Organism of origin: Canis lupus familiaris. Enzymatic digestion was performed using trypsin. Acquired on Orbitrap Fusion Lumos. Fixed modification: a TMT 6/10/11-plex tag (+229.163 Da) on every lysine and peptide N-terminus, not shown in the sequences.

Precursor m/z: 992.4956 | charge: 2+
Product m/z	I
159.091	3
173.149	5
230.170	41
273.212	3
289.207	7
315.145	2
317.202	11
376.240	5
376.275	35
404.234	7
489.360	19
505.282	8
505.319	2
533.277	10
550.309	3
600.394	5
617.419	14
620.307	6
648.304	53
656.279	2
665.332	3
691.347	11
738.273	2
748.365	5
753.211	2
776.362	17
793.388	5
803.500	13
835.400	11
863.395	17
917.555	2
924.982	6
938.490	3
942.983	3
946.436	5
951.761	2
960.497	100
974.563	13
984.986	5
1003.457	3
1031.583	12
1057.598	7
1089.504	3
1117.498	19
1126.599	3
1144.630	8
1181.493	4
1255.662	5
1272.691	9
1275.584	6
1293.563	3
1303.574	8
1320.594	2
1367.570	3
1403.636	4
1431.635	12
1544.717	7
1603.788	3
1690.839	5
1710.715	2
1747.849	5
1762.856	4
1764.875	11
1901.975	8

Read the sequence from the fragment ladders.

Neutral precursor mass: 1982.977 Da, from m/z 992.4956 at charge 2+.

y ladder from the C-terminus, baseline water + proton = 19.018:
y1 376.275: +357.257 = K(+229.16)
y2 489.360: +113.085 = L/I
y3 617.419: +128.059 = Q
y4 803.500: +186.081 = W
y6 974.563: +171.063 = a mass that would fit G + N
How far from the last y ion to MH+? 1009.42 = a gap of unknown composition

b series | from N-terminus | start H+ (1.007):
b1 317.202: +316.195 = S with the terminal +229.16
b2 404.234: +87.032 = S
b3 533.277: +129.043 = E
b4 648.304: +115.027 = D
b5 776.362: +128.058 = Q
b6 863.395: +87.033 = S
b(n) 1181.493: +318.098 = a gap of unknown composition
b(n) 1367.570: +186.077 = W
Last b -> MH+ - H2O (whole peptide): 598.40 = a gap of unknown composition

From b 863.395, y 974.563 and the neutral mass: 147.03 = M(+15.99)

Sequence with mass gaps: SSEDQSM(+15.99)(171.063 Da)WQLK. Each L may be isoleucine.

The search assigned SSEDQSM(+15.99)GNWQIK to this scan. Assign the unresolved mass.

171.063: GN, 171.064 by calculation
Whole peptide: calculated 1982.977 Da, measured 1982.977.

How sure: confident
Ions assigned: 960.497 prec-CH4SO++; 648.304 b4; 230.170 cleaved tag; 376.275 y1; 489.360 y2; 1117.498 b9-CH4SO; 776.362 b5; 863.395 b6; 617.419 y3; 803.500 y4; 974.563 y6; 1431.635 b11-CH4SO; 835.400 a6; 317.202 b1; 533.277 b3; 1272.691 y9-CH4SO; 1144.630 y8-CH4SO; 1303.574 b10-CH4SO; 505.282 a3; 1057.598 y7-CH4SO; 1544.717 b12-CH4SO; 404.234 b2; 289.207 a1; 620.307 a4; 748.365 a5; 376.240 a2; 946.436 b7-CH4SO; 600.394 y3-NH3; 1181.493 b9; 159.091 W immonium; 1003.457 b8-CH4SO; 1367.570 b10; 1603.788 y12-CH4SO